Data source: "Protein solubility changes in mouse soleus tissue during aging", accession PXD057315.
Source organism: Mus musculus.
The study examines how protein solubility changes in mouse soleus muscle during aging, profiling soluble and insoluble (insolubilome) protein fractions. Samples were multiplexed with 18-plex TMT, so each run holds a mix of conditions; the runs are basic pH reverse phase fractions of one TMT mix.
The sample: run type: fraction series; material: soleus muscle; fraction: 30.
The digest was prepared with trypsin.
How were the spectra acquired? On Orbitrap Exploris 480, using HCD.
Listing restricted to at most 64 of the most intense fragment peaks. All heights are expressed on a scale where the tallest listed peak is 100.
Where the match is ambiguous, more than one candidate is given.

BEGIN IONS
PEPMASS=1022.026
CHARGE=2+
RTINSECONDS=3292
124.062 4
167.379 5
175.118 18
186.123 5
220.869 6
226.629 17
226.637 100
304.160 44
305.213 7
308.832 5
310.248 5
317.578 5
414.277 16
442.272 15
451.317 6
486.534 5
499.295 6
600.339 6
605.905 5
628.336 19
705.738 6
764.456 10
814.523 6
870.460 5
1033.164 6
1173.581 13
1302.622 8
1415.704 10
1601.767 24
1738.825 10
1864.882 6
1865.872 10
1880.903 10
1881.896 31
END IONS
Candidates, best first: {"[TMTpro]-HGEIESNVNLQVDER": 0.99}
Formula: C79[13C]7H140N24[15N]2O31
Share of listed intensity explained: 42%
Source protein: Titin (Ttn, A2ASS6)
Protein positions: 9421-9435
Protein's organism: Mus musculus
Measured neutral mass: 2042.037 Da
Order taken from the database: S6-D13
Explained peaks: {"175.118": "y1", "304.160": "y2", "305.213": "tag ion", "414.277": "a1", "442.272": "b1", "499.295": "b2", "600.339": "a3", "628.336": "b3", "870.460": "b5", "1173.581": "y10", "1302.622": "y11", "1415.704": "y12", "1601.767": "y14"}